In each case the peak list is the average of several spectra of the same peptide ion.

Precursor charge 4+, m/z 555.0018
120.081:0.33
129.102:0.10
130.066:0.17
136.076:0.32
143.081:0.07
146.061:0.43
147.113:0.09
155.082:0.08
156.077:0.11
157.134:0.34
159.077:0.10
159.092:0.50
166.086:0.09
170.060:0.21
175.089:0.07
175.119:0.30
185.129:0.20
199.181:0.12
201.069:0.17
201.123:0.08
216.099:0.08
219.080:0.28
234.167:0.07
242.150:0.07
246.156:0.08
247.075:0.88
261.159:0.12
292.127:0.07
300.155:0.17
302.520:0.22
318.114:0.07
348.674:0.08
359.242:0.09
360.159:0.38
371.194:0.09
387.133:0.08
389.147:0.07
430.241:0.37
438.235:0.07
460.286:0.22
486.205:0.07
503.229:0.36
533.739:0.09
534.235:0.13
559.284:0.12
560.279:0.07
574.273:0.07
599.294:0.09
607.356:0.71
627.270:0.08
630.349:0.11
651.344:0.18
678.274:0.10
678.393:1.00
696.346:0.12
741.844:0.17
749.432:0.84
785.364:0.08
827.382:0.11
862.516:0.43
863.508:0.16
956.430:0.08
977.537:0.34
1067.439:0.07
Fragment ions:
| m/z | ion |
|---|---|
| 175.12 | y1+ |
| 430.24 | y4+ |
| 559.28 | y5+ |
| 696.35 | y6+ |
| 348.67 | y6++ |
| 827.38 | y7+ |
| 956.43 | y8+ |
| 185.13 | b2+ |
| 533.74 | y9-H2O++ |
| 534.24 | y9-NH3++ |
| 627.27 | y10-NH3++ |
| 157.13 | a2+ |
| 389.15 | internal QEM |
| 159.09 | imm(W) |
| 560.28 | y5+ M+1 |
Peptide candidates: {"ALQSMWETWQEMHEPGTR": "highly likely"}
Mods: none
Molecular formula: C96H141N27O30S2
Protein's organism: Escherichia coli
Residues whose order the peaks leave open: A1-L2, Q3-Q10, P15-T17

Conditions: The analysed material came from Escherichia coli. Frag. method: HCD.